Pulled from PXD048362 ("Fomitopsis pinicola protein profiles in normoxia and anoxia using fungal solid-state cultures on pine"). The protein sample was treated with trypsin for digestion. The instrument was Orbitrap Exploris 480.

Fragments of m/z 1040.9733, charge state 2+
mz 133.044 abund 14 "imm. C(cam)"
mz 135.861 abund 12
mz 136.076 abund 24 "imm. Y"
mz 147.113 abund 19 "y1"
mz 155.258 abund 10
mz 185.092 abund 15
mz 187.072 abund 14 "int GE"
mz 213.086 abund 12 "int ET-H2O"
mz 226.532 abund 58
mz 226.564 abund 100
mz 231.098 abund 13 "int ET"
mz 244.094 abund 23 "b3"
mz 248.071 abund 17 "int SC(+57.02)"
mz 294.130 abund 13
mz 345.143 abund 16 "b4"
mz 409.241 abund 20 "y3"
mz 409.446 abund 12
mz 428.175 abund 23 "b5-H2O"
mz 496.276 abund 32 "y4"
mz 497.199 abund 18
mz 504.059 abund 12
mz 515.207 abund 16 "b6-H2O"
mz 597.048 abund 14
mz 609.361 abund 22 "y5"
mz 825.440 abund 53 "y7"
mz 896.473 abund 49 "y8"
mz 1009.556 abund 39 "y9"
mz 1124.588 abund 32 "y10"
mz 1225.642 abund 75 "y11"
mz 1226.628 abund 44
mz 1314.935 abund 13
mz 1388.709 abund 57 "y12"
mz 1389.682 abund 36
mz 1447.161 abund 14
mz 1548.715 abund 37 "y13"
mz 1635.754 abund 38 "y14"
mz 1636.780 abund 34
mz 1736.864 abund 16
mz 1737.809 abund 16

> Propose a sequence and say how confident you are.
{"GGETTSC(+57.02)YTDLASELSYVK": "almost certain, 99%"}

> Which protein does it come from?
cellulase (FOMPIDRAFT_100175, S8EE09, Fomitopsis schrenkii), residues 271 to 289.

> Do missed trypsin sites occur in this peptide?
The peptide contains none.